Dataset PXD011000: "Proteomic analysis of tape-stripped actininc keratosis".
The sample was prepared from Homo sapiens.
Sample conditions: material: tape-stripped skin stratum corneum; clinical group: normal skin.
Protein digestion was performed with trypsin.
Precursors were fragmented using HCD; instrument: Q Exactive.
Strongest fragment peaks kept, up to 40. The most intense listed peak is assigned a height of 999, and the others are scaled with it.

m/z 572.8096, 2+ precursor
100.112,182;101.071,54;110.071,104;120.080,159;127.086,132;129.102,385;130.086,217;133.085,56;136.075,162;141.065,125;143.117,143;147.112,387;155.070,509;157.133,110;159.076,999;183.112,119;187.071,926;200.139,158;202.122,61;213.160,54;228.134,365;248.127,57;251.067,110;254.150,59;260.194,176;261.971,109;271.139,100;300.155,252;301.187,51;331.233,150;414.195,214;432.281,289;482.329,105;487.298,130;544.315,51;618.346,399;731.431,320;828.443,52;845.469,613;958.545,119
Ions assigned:
y_1-H2O 129.102
y_1-NH3 130.086
y_1 147.112
a_2 159.076
b_2 187.071
internal-LN-CO 200.139
internal-LN 228.134
y_2 260.194
b_3 300.155
y_3 331.233
b_4 414.195
y_4 432.281
y_5 618.346
y_6 731.431
y_7-NH3 828.443
y_7 845.469
y_8 958.545
Likeliest peptide: DALNIE(cam)TAIK
Certainty: 0.90
Calculated mass: 1143.6136 Da | Share of listed intensity explained: 69% | Bond coverage: 8 of 9 | Order taken from the database: D1-A2